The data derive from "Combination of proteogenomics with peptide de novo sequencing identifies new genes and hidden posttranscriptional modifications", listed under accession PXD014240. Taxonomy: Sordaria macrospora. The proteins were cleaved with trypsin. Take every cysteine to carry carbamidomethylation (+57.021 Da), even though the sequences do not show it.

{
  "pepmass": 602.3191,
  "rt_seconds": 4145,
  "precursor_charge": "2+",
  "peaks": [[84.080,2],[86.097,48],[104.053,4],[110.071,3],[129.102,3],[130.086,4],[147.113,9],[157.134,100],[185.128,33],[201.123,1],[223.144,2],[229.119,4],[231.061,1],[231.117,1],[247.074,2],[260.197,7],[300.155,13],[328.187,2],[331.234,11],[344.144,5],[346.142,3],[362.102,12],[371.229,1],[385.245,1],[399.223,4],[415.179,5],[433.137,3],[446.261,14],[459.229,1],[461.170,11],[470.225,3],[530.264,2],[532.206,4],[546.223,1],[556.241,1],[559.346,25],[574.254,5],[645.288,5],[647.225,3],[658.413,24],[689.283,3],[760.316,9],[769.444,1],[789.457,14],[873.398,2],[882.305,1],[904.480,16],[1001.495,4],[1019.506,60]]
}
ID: ALDDMVIDAIK, 99%
Calculated monoisotopic mass: 1202.6217 Da
Intensity explained: 91%
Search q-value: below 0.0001
Species: Sordaria macrospora
Neutral mass: 1202.624 Da
Order taken from the database: A1-L2
Peak annotations: 84.080 = Imm-K-17, 86.097 = Imm-L/I, 104.053 = Imm-M, 129.102 = y1-18, 130.086 = y1-17, 147.113 = y1, 157.134 = a2, 185.128 = b2, 201.123 = LD-28 internal, 229.119 = LD internal, 231.061 = DD internal, 231.117 = MV internal, 247.074 = DM internal, 260.197 = y2, 300.155 = b3, 328.187 = VID internal, 331.234 = y3, 344.144 = LDD internal, 346.142 = DMV internal, 362.102 = DDM internal, 399.223 = VIDA internal, 415.179 = b4, 446.261 = y4, 459.229 = DMVI internal, 461.170 = DDMV internal, 546.223 = b5, 559.346 = y5, 645.288 = b6, 658.413 = y6, 789.457 = y7, 873.398 = b8, 904.480 = y8, 1001.495 = y9-18, 1019.506 = y9